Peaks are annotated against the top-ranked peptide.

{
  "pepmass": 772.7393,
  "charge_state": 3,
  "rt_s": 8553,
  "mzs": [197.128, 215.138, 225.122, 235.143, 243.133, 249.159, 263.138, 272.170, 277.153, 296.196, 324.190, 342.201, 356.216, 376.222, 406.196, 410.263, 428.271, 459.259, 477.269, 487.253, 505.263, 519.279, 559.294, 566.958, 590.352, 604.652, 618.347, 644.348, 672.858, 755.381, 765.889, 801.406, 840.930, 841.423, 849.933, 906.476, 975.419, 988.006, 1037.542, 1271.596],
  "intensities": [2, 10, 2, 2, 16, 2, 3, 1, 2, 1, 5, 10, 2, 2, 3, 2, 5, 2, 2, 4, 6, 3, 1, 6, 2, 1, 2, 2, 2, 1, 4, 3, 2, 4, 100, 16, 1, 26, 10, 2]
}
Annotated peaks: 272.170 = y2 +PR, 428.271 = y3 +R, 559.294 = y10(2+), 672.858 = y12(2+) +VQ, 765.889 = y14(2+) +GE, 801.406 = y15(2+) +A, 849.933 = y16(2+) +P, 906.476 = y17(2+) +L, 988.006 = y18(2+) +Y, 1037.542 = y19(2+) +V, 243.133 = b2 +EL, 342.201 = b3 +V, 505.263 = b4 +Y, 618.347 = b5 +L, 410.263 = y3-H2O, 840.930 = y16-H2O(2+), 841.423 = y16-NH3(2+), 225.122 = b2-H2O, 324.190 = b3-H2O, 487.253 = b4-H2O, 215.138 = a2, 477.269 = a4, 590.352 = a5, 235.143 = int. VY-CO, 249.159 = int. YL-CO, 263.138 = int. VY, 277.153 = int. YL, 376.222 = int. LVY
ID: ELVYLPAGEVQPHGVSPDRPR
Confidence in the match: almost certain
Formula: C103H162N30O31
Calculated monoisotopic mass: 2315.2022 Da
Explained intensity: 90%
Cleavages seen: 10 of 20
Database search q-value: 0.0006

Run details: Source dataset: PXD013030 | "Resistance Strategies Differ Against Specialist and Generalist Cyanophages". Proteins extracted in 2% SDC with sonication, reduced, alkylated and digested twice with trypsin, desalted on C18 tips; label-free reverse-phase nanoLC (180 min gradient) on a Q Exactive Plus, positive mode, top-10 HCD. Experimental condition: organism: Synechococcus; treatment: cyanophage infection. The enzyme used for digestion was trypsin. Fragmentation technique: HCD.